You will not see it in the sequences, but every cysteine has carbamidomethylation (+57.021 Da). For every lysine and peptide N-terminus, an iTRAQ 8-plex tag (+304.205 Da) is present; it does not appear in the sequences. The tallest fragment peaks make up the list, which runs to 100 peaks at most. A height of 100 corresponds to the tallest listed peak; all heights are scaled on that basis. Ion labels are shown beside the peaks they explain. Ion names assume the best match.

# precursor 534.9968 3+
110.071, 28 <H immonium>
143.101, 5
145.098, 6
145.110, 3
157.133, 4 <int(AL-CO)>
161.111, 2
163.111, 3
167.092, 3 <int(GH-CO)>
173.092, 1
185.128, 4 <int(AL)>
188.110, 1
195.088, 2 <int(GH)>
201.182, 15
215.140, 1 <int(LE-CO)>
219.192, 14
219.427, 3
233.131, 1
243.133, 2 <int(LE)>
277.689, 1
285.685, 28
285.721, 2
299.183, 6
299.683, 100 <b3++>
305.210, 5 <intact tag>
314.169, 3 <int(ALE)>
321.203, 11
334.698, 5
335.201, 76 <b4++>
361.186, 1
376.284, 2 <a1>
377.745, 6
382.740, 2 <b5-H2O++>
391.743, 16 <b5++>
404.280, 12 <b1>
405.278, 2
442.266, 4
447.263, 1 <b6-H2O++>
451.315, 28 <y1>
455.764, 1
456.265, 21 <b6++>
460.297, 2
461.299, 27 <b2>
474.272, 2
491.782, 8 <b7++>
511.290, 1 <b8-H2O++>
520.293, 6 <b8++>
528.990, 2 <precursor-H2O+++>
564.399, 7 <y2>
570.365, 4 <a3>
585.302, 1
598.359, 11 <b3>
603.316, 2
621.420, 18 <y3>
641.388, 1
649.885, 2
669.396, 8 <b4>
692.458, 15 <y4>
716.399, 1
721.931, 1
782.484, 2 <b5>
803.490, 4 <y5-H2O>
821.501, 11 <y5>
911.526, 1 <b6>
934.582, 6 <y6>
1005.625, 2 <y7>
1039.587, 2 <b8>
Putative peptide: VGHALEAGLK
Confidence in the match: 0.99
Not ruled out: nothing close
Mods: only the fixed ones; Calculated mass: 1601.9714 Da; Intensity explained: 77%; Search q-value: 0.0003; Organism: Penaeus vannamei; Order not shown by the fragments: none

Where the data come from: Organism: Penaeus vannamei. Sample details: material: hepatopancreas; treatment: white spot syndrome virus infection; time: 12 h post infection. The peptides result from digestion with trypsin. MS instrument: Q Exactive HF.